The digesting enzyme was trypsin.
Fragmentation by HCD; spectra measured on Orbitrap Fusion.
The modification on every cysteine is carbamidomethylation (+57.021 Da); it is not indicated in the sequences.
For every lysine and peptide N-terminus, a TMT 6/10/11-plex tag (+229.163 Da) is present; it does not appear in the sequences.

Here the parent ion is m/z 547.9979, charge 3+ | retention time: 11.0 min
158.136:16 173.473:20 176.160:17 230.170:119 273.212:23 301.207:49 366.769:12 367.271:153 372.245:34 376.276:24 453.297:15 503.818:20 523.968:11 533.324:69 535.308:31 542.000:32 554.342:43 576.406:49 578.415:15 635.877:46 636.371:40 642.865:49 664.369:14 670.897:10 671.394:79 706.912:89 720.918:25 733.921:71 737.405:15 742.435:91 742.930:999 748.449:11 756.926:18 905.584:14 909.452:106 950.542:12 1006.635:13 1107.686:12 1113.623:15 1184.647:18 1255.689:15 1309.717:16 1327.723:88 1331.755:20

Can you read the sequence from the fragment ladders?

Precursor at m/z 547.9979 and 3+, hence neutral mass 1640.972 Da.

y ladder (C-terminus first), start = water + proton (19.018):
y1 376.276: +357.258 = K(+229.16)
y(n) 905.584: +529.308 = unidentified residues
y(n) 1006.635: +101.051 = T
y(n) 1107.686: +101.051 = T
Delta mass, final y ion to intact peptide (MH+): 534.29 = unidentified residues

The b-ion series, read from the N-terminus, with a start of 1.007 (one proton):
b1 301.207: +300.200 = A with the terminal +229.16
b2 372.245: +71.038 = A
b3 535.308: +163.063 = Y
b5 737.405: +202.097 = tentatively A + M, or T + T, order unknown
b7 909.452: +172.047 = tentatively D + G, order unknown
From the final b ion to the full peptide (MH+, water subtracted): 714.52 = possibly K(+229.16) + K(+229.16)

Between the cleavages of b 909.452 and y 376.276, by the precursor mass: 357.26 = K(+229.16)

The steps fix AAYTT{172.047}KK, where a mass stands for residues that they leave open.

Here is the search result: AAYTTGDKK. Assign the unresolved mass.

172.047 Da is GD, whose residues add up to 172.048.
The whole peptide comes to 1640.971 Da, against 1640.972 measured.

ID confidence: 0.99
Peak identities: 367.271 -> y2++ | 230.170 -> intact tag | 909.452 -> b7 | 671.394 -> y8++ | 301.207 -> b1 | 635.877 -> y7++ | 554.342 -> y6++ | 372.245 -> b2 | 542.000 -> parent-H2O+++ | 535.308 -> b3 | 376.276 -> y1 | 273.212 -> a1 | 503.818 -> y5++ | 453.297 -> y4++ | 737.405 -> b5 | 905.584 -> y4 | 1006.635 -> y5 | 1107.686 -> y6